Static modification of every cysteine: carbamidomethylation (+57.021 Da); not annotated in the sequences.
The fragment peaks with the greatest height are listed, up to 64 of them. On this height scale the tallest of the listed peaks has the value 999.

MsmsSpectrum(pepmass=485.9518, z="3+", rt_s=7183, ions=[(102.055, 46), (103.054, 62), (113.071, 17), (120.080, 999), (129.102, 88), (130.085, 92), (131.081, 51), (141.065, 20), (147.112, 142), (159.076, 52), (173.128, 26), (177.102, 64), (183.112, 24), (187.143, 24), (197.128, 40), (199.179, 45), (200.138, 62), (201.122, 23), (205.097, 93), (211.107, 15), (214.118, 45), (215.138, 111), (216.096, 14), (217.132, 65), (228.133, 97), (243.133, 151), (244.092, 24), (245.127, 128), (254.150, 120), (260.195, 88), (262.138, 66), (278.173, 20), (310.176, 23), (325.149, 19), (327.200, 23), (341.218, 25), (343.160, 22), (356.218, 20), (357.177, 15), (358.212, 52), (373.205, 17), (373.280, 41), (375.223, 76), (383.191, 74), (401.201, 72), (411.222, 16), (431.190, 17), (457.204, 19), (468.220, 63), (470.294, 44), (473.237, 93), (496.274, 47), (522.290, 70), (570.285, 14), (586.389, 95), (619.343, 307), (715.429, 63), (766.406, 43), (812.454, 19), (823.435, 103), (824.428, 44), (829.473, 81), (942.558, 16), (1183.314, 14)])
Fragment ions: {"Imm-E": 102.055, "y1-H2O": 129.102, "y1-NH3": 130.085, "a2": 131.081, "b2-H2O": 141.065, "y1": 147.112, "b2": 159.076, "y3^2+": 187.143, "b3-H2O": 254.150, "y2": 260.195, "internal NEV-H2O": 325.149, "internal VNL": 327.200, "internal ILN": 341.218, "internal NEV": 343.160, "internal IEI": 356.218, "internal LNE": 357.177, "a4": 373.205, "y3": 373.280, "b4-H2O": 383.191, "b4": 401.201, "internal NEVN": 457.204, "y4-NH3": 470.294, "b5-H2O": 496.274, "y5": 586.389, "y6": 715.429, "y7-NH3": 812.454, "y7": 829.473, "y8": 942.558}
Possible identities: {"GTIEILNEVNLIK": "near certain"}
Molecular formula: C65H114N16O21
Monoisotopic mass: 1454.8344 Da
Mass error: -0.6 ppm
Share of listed intensity explained: 31%
Bonds covered: 9 of 12
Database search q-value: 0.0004
Protein match: 60S acidic ribosomal protein P0 (MEDL_26391, A0A8S3RZZ6)
Position in protein: 150-162
Organism: Mytilus edulis
Stretches of unproven order: G1-T2, I3-E4, V9-N10
Likely interfering peptide: FGFPFLDK, 2+, precursor 485.75. Ions: b2 205.097, y2 262.138, y3 375.223, y4 522.290, y5 619.343, y6 766.406, y7 823.435

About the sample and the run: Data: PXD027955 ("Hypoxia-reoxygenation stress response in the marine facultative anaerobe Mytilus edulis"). The sample comes from Mytilus edulis. Experimental condition: material: digestive gland mitochondria; extract: phosphoprotein enrichment; treatment: normoxic control. Digestion was done with trypsin. MS instrument: Q Exactive.